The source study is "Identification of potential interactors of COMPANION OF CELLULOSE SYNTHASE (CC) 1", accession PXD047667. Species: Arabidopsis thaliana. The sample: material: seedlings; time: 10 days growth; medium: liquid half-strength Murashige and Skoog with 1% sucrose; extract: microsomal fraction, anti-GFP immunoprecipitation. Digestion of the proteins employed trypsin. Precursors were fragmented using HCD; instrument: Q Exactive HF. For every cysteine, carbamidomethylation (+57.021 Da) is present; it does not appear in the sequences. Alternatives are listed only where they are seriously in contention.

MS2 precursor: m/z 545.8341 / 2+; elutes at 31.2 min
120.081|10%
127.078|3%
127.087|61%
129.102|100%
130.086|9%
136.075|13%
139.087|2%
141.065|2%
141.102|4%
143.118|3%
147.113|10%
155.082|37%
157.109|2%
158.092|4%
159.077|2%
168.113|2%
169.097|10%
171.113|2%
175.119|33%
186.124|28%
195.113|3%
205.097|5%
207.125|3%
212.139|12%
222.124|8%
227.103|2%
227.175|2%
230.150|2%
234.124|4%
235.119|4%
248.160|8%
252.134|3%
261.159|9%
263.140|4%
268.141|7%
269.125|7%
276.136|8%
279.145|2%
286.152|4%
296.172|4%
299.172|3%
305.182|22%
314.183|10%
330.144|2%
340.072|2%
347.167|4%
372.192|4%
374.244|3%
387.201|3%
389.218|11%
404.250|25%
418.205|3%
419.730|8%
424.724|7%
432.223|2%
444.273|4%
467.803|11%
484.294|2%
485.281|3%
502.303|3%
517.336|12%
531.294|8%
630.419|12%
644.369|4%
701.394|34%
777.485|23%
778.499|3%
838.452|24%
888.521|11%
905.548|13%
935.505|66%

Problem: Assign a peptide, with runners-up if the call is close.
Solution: GKQFLIVGTK
ID confidence: confident

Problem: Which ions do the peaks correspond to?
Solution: 129.102 -> y1-H2O, 186.124 -> b2, 404.250 -> y4, 777.485 -> y7, 305.182 -> y3, 905.548 -> y8, 517.336 -> y5, 630.419 -> y6, 389.218 -> int QFL, 888.521 -> y8-NH3, 169.097 -> b2-NH3, 120.081 -> F immonium, 147.113 -> y1, 314.183 -> b3, 130.086 -> y1-NH3, 248.160 -> y2, 444.273 -> y8-H2O++, 296.172 -> b3-H2O, 374.244 -> int FLI, 502.303 -> int QFLI, 230.150 -> y2-H2O, 168.113 -> b2-H2O

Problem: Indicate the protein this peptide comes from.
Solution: Small ribosomal subunit protein uS2c (rps2, P56797), residues 68 to 77.

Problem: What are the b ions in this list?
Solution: b2 and b3.